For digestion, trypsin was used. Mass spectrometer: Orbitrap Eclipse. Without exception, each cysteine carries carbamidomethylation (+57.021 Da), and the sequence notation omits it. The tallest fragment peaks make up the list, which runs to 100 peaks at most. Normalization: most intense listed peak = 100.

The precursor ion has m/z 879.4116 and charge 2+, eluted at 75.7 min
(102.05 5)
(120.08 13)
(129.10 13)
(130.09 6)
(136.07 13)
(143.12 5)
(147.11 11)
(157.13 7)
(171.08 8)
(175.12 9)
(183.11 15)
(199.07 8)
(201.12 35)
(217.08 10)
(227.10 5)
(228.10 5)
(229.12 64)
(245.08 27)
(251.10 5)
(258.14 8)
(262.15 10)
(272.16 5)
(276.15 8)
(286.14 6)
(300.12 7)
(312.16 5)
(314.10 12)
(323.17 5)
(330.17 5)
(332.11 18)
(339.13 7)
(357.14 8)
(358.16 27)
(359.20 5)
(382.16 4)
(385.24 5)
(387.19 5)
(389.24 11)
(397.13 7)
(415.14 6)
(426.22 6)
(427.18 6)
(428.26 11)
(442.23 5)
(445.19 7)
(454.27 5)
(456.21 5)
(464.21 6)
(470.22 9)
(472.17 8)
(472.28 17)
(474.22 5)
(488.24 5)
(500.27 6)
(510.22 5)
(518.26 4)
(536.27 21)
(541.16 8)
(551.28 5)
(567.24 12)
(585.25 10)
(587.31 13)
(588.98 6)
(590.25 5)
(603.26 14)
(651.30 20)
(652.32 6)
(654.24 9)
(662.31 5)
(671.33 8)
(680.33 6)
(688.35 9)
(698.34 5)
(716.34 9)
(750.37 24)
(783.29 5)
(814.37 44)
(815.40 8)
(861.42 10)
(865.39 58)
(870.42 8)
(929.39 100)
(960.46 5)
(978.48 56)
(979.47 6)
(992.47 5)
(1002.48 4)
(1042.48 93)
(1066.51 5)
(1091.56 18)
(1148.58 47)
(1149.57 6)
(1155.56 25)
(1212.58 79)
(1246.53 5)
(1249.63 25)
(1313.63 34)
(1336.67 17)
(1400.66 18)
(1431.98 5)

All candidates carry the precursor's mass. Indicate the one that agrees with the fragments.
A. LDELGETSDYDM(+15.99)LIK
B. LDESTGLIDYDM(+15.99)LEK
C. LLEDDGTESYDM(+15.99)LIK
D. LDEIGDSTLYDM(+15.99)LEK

Answer: B, LDESTGLIDYDM(+15.99)LEK.

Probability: 0.99
Explained peaks: 147.11 (y1), 276.15 (y2), 389.24 (y3), 536.27 (y4), 651.30 (y5), 814.37 (y6), 929.39 (y7), 1042.48 (y8), 1155.56 (y9), 1212.58 (y10), 1313.63 (y11), 1400.66 (y12), 229.12 (b2), 358.16 (b3), 445.19 (b4), 603.26 (b6), 716.34 (b7), 129.10 (y1-H2O), 130.09 (y1-NH3), 258.14 (y2-H2O), 472.28 (y4-CH4SO), 587.31 (y5-CH4SO), 750.37 (y6-CH4SO), 865.39 (y7-CH4SO), 978.48 (y8-CH4SO), 1091.56 (y9-CH4SO), 1148.58 (y10-CH4SO), 1249.63 (y11-CH4SO), 1336.67 (y12-CH4SO), 427.18 (b4-H2O), 585.25 (b6-H2O), 698.34 (b7-H2O), 201.12 (a2), 330.17 (a3), 688.35 (a7), 199.07 (internal-ES-H2O), 217.08 (internal-ES), 245.08 (internal-DE), 272.16 (internal-TGL), 314.10 (internal-DES-H2O), 332.11 (internal-DES), 385.24 (internal-TGLI), 541.16 (internal-DYDM(+15.99)), 102.05 (E immonium), 136.07 (Y immonium)